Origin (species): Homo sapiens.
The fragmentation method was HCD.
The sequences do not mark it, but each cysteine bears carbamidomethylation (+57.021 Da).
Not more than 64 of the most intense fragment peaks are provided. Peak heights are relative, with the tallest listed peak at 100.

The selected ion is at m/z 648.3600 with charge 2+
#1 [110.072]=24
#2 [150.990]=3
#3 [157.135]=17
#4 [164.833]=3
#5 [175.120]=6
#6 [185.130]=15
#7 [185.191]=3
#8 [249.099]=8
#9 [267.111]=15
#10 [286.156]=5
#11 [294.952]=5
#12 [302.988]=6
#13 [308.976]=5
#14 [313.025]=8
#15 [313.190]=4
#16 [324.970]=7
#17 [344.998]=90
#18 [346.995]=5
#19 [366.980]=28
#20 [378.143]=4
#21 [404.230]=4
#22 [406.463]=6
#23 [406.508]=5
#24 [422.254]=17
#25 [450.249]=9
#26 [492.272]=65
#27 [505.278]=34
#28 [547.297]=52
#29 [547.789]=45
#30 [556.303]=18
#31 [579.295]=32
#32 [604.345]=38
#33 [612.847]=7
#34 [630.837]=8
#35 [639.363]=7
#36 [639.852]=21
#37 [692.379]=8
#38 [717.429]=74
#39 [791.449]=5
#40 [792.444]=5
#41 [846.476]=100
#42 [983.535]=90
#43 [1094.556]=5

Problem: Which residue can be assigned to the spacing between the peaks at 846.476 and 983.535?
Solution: Delta = 137.059; match: histidine (H) (residue mass 137.059).

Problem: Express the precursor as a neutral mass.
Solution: (m/z − 1.00728) × 2 = 1294.705 Da.

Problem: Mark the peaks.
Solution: y1 +R (175.120) | y3 +TQ (404.230) | y4 +T (505.278) | y5 +V (604.345) | y6 +L (717.429) | y7 +E (846.476) | y8 +H (983.535) | y8²⁺ (492.272) | y9²⁺ +Q (556.303) | y10²⁺ +L (612.847) | b2 +AL (185.130) | b3 +Q (313.190) | b4 +H (450.249) | b5 +E (579.295) | b6 +L (692.379) | b7 +V (791.449) | y2-NH3 (286.156) | y9-H2O²⁺ (547.297) | y9-NH3²⁺ (547.789) | a2 (157.135) | a4 (422.254) | parent-H2O²⁺ (639.363) | parent-NH3²⁺ (639.852) | internal HE-H2O (249.099) | internal HE (267.111) | imm(H) (110.072)

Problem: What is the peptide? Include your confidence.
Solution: ALQHELVTTQR
Confidence in the match: 0.99

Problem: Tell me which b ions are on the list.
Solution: b2, b3, b4, b5, b6 and b7.

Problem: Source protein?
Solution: HAUS augmin-like complex subunit 8 (HAUS8, Q9BT25), residues 264 to 274.

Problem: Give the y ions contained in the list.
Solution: y1, y3, y4, y5, y6, y7, y8, y9 and y10.